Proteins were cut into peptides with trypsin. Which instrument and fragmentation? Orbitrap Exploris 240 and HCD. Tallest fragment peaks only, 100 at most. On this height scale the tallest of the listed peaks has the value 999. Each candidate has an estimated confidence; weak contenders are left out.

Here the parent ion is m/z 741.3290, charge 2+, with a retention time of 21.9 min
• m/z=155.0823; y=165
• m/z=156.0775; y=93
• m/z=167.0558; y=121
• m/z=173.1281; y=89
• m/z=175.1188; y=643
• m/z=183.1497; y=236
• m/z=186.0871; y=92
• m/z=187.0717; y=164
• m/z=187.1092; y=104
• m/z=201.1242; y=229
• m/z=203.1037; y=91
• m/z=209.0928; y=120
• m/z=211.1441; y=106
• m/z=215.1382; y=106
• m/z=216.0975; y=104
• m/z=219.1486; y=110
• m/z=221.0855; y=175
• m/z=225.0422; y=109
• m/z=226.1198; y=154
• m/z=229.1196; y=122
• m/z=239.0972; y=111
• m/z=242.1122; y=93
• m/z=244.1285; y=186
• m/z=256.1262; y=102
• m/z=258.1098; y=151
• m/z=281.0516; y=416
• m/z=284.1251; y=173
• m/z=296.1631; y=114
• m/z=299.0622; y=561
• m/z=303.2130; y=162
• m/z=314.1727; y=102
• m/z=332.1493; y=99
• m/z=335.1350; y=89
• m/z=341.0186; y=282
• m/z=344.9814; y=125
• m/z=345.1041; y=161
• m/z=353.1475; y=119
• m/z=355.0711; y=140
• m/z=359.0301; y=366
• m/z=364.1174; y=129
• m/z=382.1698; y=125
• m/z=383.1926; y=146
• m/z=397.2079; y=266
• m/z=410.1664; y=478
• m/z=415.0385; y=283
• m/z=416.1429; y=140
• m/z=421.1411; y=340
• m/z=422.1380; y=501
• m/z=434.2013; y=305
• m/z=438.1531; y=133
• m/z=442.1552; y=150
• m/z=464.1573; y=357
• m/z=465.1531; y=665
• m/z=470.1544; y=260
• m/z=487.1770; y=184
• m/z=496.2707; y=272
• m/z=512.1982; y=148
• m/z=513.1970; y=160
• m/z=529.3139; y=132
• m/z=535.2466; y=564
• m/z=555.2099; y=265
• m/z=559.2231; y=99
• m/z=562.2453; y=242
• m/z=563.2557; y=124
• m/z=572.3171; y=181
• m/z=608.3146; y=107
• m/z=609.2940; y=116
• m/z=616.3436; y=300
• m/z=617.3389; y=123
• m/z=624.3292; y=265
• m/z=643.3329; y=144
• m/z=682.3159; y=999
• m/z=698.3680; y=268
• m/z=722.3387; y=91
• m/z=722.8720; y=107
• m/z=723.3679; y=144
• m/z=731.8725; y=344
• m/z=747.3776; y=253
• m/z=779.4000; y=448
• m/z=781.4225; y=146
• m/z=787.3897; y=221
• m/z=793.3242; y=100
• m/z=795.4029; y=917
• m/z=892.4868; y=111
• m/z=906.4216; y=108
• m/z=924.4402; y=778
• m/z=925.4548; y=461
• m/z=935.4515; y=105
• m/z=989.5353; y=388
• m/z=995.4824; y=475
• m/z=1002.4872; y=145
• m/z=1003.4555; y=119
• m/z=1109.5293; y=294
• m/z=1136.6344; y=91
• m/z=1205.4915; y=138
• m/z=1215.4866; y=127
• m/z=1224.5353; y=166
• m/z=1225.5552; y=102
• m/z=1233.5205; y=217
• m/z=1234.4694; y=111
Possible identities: {"AADDNAELFTGSDR": "firm"}
Modifications: none
Elemental formula: C60H92N18O26
Monoisotopic mass: 1480.6430 Da
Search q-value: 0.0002
Neutral mass: 1480.643 Da
Marked peaks: 175.1188: y1+; 434.2013: y4+; 535.2466: y5+; 682.3159: y6+; 795.4029: y7+; 924.4402: y8+; 995.4824: y9+; 1109.5293: y10+; 1224.5353: y11+; 258.1098: b3+; 487.1770: b5+; 906.4216: y8-H2O+; 470.1544: b5-NH3+; 296.1631: int. AEL-H2O; 314.1727: int. AEL; 345.1041: int. DDN; 416.1429: int. ADDN